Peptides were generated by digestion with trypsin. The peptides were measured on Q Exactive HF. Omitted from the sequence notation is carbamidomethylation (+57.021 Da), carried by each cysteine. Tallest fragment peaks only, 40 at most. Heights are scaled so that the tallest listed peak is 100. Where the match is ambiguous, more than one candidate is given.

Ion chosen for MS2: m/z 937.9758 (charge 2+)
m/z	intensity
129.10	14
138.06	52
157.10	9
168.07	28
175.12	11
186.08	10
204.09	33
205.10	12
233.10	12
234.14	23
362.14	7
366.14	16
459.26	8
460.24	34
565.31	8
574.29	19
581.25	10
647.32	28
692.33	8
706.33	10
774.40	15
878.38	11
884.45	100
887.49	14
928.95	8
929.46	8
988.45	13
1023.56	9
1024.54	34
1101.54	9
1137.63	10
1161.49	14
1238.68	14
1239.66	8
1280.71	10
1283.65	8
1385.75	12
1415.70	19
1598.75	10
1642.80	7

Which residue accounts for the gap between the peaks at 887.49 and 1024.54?
The spacing comes out at 137.05. That corresponds to histidine (H), residue mass 137.06.

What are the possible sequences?
TMEQFTIHLTVNPQ(deam)SK
Assignment confidence: very likely, 95%

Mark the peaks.
129.10 -> y1-H2O, 205.10 -> a2, 233.10 -> b2, 234.14 -> y2, 362.14 -> b3, 460.24 -> y4, 574.29 -> y5, 774.40 -> y7, 887.49 -> y8, 929.46 -> prec-NH3^2, 988.45 -> b8, 1024.54 -> y9, 1101.54 -> b9, 1137.63 -> y10, 1238.68 -> y11, 1283.65 -> b11-H2O, 1385.75 -> y12, 1415.70 -> b12

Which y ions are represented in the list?
y2, y4, y5, y7, y8, y9, y10, y11 and y12.

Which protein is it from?
Inter-alpha-trypsin inhibitor heavy chain H1 (ITIH1, P19827), residues 142 to 157.

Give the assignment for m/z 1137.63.
Ion: y10. m/z: 1137.63. Corresponds to the last 10 residues (IHLTVNPQSK), charge 1+.